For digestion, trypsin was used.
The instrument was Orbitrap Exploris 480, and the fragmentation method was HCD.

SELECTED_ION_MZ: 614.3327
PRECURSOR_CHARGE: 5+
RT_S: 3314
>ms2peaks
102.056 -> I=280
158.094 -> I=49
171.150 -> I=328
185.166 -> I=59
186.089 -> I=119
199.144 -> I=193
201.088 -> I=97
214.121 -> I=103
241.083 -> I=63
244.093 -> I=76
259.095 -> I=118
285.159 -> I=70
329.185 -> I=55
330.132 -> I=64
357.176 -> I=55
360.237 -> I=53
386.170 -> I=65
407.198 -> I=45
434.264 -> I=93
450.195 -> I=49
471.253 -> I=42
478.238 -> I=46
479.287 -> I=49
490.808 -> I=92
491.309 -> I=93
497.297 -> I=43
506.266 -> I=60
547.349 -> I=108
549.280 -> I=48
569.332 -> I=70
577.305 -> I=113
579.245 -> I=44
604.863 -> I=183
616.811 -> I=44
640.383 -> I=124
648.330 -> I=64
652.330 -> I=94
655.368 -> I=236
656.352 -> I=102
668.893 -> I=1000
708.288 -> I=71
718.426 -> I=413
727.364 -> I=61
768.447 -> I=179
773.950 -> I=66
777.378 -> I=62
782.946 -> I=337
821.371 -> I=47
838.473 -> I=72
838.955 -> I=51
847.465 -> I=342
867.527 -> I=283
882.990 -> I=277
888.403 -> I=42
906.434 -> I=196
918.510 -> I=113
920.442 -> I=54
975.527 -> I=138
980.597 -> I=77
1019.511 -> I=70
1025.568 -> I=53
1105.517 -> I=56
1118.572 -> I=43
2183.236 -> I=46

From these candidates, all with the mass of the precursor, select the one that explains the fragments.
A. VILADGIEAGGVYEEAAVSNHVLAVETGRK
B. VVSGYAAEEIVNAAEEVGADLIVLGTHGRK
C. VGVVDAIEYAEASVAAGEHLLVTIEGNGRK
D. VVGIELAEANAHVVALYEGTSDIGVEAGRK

The answer is B. Ion types: b and y; matched: 2 for A, 27 for B, 2 for C and 2 for D.

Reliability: 99%
Marked peaks:
360.24: y3
497.30: y4
655.37: y6
768.45: y7
867.53: y8
434.26: y8++
980.60: y9
490.81: y9++
547.35: y10++
604.86: y11++
640.38: y12++
668.89: y13++
718.43: y14++
479.29: y14+++
782.95: y15++
847.47: y16++
882.99: y17++
918.51: y18++
975.53: y19++
199.14: b2
506.27: b5
577.31: b6
648.33: b7
777.38: b8
906.43: b9
1019.51: b10
1118.57: b11
773.95: y15-H2O++
838.47: y16-H2O++
838.96: y16-NH3++
888.40: b9-H2O
171.15: a2
158.09: int(NA-CO)
186.09: int(NA)
201.09: int(AE)
214.12: int(VN)
241.08: int(EE-H2O)
244.09: int(GAD)
259.10: int(EE)
285.16: int(VNA)
330.13: int(AEE)
357.18: int(EVGA)
386.17: int(NAAE)
407.20: int(VSGY)
102.06: imm E
491.31: y9++ M+1